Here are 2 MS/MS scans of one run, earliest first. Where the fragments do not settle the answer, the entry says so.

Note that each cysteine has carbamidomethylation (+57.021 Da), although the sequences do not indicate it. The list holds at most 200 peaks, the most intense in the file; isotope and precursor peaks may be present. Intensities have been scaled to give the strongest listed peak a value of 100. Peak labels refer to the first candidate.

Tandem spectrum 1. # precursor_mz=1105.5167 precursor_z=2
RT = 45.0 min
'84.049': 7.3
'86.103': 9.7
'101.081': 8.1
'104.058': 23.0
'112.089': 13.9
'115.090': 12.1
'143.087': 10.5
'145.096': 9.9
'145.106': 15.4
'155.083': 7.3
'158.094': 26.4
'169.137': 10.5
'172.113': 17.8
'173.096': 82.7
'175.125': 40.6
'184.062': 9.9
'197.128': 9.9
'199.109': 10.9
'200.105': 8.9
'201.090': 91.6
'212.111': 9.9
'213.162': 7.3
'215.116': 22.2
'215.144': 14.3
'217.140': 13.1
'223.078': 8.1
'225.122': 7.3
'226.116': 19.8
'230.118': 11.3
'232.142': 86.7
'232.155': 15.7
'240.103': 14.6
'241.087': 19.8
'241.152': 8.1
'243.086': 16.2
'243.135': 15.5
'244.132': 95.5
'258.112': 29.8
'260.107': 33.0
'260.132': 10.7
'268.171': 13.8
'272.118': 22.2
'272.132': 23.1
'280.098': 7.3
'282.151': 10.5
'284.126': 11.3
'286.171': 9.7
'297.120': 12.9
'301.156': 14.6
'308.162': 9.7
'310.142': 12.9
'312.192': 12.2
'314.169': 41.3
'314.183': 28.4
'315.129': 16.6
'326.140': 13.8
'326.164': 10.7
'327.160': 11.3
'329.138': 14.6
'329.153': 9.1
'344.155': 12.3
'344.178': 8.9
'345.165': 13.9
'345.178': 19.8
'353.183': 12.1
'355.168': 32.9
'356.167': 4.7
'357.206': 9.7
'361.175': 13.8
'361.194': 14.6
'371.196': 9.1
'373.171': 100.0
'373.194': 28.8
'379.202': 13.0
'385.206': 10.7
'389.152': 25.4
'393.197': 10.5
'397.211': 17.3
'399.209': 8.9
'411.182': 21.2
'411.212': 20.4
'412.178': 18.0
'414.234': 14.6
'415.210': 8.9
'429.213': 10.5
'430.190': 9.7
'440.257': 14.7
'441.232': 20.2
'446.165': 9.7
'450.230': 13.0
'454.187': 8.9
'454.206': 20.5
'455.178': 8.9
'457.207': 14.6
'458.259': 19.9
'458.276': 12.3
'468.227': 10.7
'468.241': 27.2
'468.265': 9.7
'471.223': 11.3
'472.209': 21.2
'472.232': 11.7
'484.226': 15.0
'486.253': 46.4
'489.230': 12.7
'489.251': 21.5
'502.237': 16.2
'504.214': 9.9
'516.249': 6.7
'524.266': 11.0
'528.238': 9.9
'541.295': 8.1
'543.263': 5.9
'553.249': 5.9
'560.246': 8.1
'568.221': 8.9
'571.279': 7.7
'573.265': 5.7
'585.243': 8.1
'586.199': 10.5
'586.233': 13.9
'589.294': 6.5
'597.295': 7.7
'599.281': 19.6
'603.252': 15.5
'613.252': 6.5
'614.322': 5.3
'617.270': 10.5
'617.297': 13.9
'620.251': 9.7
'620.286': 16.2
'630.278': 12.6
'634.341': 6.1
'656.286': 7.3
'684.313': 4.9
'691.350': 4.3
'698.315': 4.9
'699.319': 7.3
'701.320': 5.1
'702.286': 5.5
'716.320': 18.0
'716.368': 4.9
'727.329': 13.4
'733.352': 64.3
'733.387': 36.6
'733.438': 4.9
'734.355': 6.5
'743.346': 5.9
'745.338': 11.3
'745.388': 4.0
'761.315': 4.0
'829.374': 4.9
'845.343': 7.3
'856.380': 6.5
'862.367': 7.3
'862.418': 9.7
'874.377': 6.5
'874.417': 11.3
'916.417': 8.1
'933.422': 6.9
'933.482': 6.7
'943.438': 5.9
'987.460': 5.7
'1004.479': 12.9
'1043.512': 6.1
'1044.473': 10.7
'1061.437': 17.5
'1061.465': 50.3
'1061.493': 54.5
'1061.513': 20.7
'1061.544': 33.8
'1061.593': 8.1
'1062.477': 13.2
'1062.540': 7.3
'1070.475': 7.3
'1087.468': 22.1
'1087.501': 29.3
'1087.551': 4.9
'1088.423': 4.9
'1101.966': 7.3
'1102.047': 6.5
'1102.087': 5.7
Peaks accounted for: nothing assigned
Candidate peptides: unidentified
Neutral mass: 2209.019 Da

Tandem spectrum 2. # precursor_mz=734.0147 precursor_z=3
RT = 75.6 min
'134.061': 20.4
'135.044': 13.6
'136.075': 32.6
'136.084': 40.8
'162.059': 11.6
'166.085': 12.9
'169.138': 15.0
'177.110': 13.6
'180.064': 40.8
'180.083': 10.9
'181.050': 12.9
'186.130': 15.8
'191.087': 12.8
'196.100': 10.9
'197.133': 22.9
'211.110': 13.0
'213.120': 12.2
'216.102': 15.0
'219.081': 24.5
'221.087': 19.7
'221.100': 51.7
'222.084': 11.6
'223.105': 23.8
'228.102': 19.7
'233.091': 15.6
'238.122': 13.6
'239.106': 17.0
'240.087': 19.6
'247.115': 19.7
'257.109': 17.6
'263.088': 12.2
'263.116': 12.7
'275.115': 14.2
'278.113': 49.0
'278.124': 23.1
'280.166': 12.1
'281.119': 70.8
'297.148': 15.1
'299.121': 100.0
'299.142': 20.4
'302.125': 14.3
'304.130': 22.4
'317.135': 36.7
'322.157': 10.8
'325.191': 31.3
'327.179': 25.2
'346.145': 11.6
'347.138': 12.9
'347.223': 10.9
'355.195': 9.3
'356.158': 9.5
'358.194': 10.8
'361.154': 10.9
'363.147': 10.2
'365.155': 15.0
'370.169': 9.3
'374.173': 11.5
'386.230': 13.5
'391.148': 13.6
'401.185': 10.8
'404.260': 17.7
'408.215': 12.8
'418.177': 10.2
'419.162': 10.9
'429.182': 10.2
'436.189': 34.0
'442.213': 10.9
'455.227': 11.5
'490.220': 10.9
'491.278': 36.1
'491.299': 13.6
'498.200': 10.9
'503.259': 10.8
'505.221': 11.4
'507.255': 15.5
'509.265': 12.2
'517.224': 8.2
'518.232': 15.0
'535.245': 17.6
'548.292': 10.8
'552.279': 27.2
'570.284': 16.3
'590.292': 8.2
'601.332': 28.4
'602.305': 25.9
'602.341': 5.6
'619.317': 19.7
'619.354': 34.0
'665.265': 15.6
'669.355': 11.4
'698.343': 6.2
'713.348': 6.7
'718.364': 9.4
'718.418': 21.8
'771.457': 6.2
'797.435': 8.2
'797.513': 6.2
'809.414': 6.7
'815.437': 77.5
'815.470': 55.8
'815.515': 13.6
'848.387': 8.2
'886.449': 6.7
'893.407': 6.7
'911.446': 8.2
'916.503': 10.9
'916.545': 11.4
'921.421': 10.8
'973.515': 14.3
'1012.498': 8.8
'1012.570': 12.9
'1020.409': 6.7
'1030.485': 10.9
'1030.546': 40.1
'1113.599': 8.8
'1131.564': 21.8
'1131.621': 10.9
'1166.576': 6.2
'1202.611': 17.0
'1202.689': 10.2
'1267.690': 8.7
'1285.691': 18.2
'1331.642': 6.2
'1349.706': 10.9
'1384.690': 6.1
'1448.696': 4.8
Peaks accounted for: nothing assigned
Candidate peptides: no reliable match
Neutral mass: 2199.022 Da

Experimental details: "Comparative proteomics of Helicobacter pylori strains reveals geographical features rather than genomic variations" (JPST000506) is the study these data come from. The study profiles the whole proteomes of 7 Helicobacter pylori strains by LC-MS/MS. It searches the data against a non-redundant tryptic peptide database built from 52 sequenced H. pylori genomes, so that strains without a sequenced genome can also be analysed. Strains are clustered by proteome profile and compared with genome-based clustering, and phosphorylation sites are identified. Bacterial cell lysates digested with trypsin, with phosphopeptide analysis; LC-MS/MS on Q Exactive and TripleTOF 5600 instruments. Recorded for this sample: organism: Helicobacter pylori. Protease for the digest: trypsin.